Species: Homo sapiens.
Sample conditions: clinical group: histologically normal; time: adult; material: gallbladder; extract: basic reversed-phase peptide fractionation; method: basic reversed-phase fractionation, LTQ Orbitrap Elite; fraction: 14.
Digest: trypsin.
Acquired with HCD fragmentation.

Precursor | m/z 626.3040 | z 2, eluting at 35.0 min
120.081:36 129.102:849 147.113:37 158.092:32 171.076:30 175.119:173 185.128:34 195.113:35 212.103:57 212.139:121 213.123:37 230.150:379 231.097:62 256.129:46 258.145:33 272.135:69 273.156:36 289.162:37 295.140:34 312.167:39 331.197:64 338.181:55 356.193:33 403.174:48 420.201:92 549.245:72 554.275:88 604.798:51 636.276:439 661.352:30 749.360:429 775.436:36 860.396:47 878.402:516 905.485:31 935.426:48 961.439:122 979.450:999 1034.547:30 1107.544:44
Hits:
  [+43.0058]-TKTEISEMNR (0.99)
Modified residues: carbamylation on the N-terminus; Chemical formula: C49H86N16O20S; Calculated monoisotopic mass: 1250.5925 Da; Cleavages seen: 9 of 9; Observed mass: 1250.593 Da; Residues whose order the peaks leave open: none
What each peak is:
158.09  y1-NH3+
175.12  y1+
212.14  int. KT-H2O
230.15  int. KT
231.10  int. TE
256.13  b2-NH3+
272.14  y2-NH3+
273.16  b2+
289.16  y2+
356.19  b3-H2O+
403.17  y3-NH3+
420.20  y3+
549.25  y4+
554.28  y9++
636.28  y5+
749.36  y6+
860.40  y7-H2O+
878.40  y7+
961.44  y8-H2O+
979.45  y8+
1107.54  y9+